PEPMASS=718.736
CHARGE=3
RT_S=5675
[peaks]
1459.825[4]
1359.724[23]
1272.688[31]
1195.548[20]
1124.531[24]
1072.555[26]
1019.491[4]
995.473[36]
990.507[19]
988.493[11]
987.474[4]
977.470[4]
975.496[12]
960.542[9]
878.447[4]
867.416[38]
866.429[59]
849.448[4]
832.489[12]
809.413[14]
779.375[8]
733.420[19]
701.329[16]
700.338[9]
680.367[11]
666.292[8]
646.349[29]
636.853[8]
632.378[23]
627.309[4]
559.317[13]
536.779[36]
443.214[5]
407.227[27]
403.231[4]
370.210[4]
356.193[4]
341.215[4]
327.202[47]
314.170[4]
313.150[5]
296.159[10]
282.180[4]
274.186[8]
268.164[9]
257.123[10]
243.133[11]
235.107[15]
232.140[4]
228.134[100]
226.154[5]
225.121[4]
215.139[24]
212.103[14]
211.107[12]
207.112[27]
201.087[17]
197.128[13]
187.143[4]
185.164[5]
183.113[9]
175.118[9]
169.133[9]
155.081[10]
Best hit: LNVLQGAVSPSQQVTPKPYK
Posterior probability: 0.99
Modifications: none
Chemical formula: C97H160N26O29
Calculated monoisotopic mass: 2153.1845 Da
Intensity explained: 37%
Backbone bonds with an ion: 10 of 19
Organism: Saccharomyces cerevisiae
Precursor neutral mass: 2153.186 Da
Residues the ladder does not order: L1-N2, L4-V8, P10-Q12, P18-K20
Ions assigned:
407.227,y3
268.164,y4++
632.378,y5
733.420,y6
832.489,y7
960.542,y8
1272.688,y11
636.853,y11++
1359.724,y12
680.367,y12++
228.134,b2
327.202,b3
849.448,y16-NH3++
211.107,b2-NH3
257.123,int QGA
313.150,int PSQ
341.215,int VLQ
356.193,int QQV
370.210,int LQGA

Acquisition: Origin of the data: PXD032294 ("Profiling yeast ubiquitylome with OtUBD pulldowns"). Species of origin: Saccharomyces cerevisiae. Recorded for this sample: material: whole cell lysate, affinity pulldown eluate; medium: YPD; time: mid-exponential phase. Protein cleavage by trypsin. Instrument: Q Exactive.